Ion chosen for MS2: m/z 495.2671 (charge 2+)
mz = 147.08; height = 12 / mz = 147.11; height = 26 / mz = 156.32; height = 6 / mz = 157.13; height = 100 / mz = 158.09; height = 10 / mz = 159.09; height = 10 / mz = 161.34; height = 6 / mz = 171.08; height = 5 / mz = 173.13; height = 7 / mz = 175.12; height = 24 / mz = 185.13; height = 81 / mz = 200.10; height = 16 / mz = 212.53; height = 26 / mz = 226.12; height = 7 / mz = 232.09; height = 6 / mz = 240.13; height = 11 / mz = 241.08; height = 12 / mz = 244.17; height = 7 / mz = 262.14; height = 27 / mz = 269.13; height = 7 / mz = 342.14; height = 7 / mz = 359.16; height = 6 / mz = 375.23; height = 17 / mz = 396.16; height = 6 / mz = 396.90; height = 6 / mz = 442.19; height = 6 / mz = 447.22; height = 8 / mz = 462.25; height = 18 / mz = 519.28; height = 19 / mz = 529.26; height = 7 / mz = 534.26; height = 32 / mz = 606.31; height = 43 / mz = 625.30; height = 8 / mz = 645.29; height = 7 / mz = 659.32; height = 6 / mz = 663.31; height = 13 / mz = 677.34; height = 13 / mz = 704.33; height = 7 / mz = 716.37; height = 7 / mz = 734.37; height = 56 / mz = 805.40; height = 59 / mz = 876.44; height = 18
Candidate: LAAGASGSLDK
Probability: 0.99
Modifications: none; Elemental formula: C41H72N12O16; Calculated monoisotopic mass: 988.5189 Da; Precursor error: +0.7 ppm; Cleavages seen: 10 of 10; Protein match: Symplekin (SYMPK, Q92797); Position in protein: 631-641; Cleavage: one end was not made by the enzyme; Order taken from the database: none
Identified fragments: y1 at 147.11, y2 at 262.14, y3 at 375.23, y4 at 462.25, y5 at 519.28, y6 at 606.31, y7 at 677.34, y8 at 734.37, y9 at 805.40, y10 at 876.44, b2 at 185.13, y8-H2O at 716.37, a2 at 157.13, internal-AAG at 200.10, internal-SGS at 232.09

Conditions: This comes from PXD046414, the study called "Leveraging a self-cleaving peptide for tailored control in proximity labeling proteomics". Sample source (organism): Homo sapiens. Sample details: material: cells; extract: streptavidin pull-down of biotinylated proteins. Protease for the digest: trypsin. Measured on Q Exactive HF. These are deconvoluted peaks, so an ion of higher charge, the precursor included, can appear at its 1+ m/z.